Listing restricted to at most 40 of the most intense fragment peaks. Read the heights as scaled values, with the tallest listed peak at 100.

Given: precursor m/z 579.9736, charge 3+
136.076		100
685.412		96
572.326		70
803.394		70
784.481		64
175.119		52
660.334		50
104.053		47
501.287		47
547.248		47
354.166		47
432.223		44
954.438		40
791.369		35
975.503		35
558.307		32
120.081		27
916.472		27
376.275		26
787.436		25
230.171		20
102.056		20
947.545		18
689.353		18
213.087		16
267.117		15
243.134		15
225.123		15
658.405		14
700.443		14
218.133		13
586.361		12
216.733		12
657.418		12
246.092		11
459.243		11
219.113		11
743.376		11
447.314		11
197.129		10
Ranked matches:
1) [TMT6plex]-GVN[Deamidated]AIVYMIDAADR, probability 0.98
PTMs: a TMT 6/10/11-plex tag on the N-terminus and deamidation on N3; Monoisotopic mass: 1736.8970 Da; Precursor mass error: +1.1 ppm; Matched intensity: 59%; Bond coverage: 9 of 13; Protein match: ADP-ribosylation factor-like protein 8B (Arl8b, Q66HA6); Taxon: Rattus norvegicus; Precursor neutral mass: 1736.899 Da; Stretches of unproven order: G1-N3, A11-D13
Marked peaks: imm. M = 104.053; imm. Y = 136.076; y1 = 175.119; tag ion = 230.171; y4 = 432.223; b3 = 501.287; y5 = 547.248; b4 = 572.326; a5 = 657.418; y6 = 660.334; b5 = 685.412; b6 = 784.481; y7 = 791.369; b7 = 947.545; y8 = 954.438

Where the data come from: Source species: Rattus norvegicus. The protease here was trypsin. The measurements used Q Exactive HF as the mass spectrometer and HCD for fragmentation.